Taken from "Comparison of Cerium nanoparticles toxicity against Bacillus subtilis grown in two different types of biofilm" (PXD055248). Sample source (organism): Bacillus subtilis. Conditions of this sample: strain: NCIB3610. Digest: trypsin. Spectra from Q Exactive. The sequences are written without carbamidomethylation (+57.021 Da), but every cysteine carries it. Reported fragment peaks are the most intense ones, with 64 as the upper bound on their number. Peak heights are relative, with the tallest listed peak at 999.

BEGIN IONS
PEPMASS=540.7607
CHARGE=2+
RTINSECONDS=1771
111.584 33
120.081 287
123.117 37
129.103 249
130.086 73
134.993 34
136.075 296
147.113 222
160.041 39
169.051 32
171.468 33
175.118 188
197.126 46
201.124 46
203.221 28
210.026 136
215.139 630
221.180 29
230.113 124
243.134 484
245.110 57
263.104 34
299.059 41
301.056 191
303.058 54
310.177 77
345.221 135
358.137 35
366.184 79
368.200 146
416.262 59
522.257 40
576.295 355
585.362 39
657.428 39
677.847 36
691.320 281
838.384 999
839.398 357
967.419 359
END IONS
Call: IEFDCAGIR
Assignment confidence: 99%
Theoretical neutral mass: 1079.5070 Da
Precursor error: -0.1 ppm
Backbone bonds with an ion: 7 of 8
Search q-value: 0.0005
Order not fixed by the main ion series: G7-I8
Peak labels:
175.118,y1
345.221,y3
416.262,y4
576.295,y5
691.320,y6
838.384,y7
967.419,y8
243.134,b2
215.139,a2
263.104,int(FD)
120.081,Imm-F